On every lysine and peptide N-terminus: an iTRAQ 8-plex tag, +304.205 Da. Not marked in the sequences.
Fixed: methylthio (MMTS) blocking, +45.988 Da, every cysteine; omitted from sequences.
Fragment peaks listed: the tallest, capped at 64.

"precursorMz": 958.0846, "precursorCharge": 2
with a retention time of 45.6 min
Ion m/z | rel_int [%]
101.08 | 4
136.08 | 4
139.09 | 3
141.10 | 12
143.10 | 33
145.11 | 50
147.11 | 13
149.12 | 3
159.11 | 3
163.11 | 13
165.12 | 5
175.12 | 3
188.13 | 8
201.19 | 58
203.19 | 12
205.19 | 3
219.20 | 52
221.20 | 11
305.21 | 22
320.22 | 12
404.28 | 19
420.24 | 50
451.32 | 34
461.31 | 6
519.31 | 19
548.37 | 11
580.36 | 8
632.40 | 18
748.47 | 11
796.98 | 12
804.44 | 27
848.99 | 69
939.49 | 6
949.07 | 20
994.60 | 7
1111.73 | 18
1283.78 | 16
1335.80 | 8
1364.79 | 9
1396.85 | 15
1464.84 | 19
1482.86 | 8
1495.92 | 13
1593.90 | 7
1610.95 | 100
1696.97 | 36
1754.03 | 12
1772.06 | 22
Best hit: DVLGDKVEK (confidence 0.99)
PTMs: only the fixed ones
Chemical formula: C64[13C]21H147N20[15N]3O25
Monoisotopic mass: 1914.1554 Da
Matched intensity: 32%
Cleavages seen: 6 of 8
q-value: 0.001
Precursor neutral mass: 1914.155 Da
Fragment assignments: tag ion (305.21) | b1 (420.24) | y1 (451.32) | b2 (519.31) | y2 (580.36) | b3 (632.40) | y8^2 (748.47) | b5 (804.44) | prec-H2O^2 (949.07) | y4 (1111.73) | y6 (1283.78) | b7 (1335.80) | y7 (1396.85) | b8 (1464.84) | y8 (1495.92)

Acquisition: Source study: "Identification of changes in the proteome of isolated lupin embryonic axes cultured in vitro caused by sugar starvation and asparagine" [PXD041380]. The study covers Lupinus albus and Lupinus mutabilis. The study asks how sugar starvation and asparagine feeding change the proteome of lupin embryonic axes, with a focus on lipid breakdown, peroxisomes and autophagy. Embryonic axes of white lupin and Andean lupin were isolated from imbibed seeds and cultured for 96 h in the dark on Heller medium with or without 60 mM sucrose, each with or without 35 mM asparagine. Proteins were compared by multiplexed iTRAQ labelling in three independent experiments. Sample conditions: material: embryonic axes; time: 96 h in vitro culture; medium: Heller medium. The protein sample was treated with trypsin for digestion. Instrument | Q Exactive.